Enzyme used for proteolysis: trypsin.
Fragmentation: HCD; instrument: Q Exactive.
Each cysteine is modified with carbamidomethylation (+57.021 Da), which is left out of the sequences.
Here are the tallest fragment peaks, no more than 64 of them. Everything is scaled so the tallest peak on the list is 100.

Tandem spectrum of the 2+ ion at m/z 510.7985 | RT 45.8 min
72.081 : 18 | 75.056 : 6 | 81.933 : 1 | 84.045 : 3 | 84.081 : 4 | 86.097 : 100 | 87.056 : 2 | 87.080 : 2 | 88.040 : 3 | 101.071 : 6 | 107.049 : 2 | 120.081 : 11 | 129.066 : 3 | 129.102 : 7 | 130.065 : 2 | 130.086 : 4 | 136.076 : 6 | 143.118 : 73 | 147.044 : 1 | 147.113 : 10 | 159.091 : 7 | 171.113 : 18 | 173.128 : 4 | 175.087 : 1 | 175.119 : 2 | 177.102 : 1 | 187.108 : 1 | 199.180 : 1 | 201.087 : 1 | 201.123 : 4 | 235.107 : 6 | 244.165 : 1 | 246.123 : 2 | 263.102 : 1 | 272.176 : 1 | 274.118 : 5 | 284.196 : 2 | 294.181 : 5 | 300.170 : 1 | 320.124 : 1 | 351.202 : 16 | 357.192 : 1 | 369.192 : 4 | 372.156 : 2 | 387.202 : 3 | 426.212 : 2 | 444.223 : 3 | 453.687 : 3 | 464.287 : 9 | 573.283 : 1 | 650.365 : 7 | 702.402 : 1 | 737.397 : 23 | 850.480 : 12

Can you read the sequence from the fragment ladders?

Taking the precursor at m/z 510.7985 with its charge of 2+, we get a neutral mass of 1019.582 Da.

y series read C-terminus first; origin at water plus a proton (19.018):
y1 147.113: +128.095 = K
y2 294.181: +147.068 = F
y3 351.202: +57.021 = G
y4 464.287: +113.085 = L/I
y5 650.365: +186.078 = W
y6 737.397: +87.032 = S
y7 850.480: +113.083 = L/I
The last y ion falls 170.11 short of MH+, which corresponds to a gap, perhaps A + V, or G + L/I

The b series is read from the N-terminus and starts from a proton (1.007):
b2 171.113: +170.106 = a gap, perhaps A + V, or G + L/I
b3 284.196: +113.083 = L/I

These steps get as far as [170.106 Da]LSWLGFK, leaving the gaps open. Each L may be isoleucine.

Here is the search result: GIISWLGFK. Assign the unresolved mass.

GI accounts for the 170.106 gap (calc. 170.106).
Its calculated mass is 1019.580 Da, and the precursor gives 1019.582.

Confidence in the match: near certain
Annotated peaks: 86.10: immonium L/I; 143.12: a2; 737.40: y6; 171.11: b2; 351.20: y3; 850.48: y7; 120.08: immonium F; 147.11: y1; 464.29: y4; 129.10: y1-H2O; 650.37: y5; 159.09: immonium W; 274.12: internal SW; 294.18: y2; 201.12: internal IS; 369.19: internal ISW-H2O; 130.09: y1-NH3; 84.08: immonium K-NH3; 173.13: internal IS-CO; 387.20: internal ISW; 444.22: internal SWLG; 284.20: b3; 246.12: internal SW-CO; 272.18: internal WL-CO; 357.19: internal WLG; 300.17: internal WL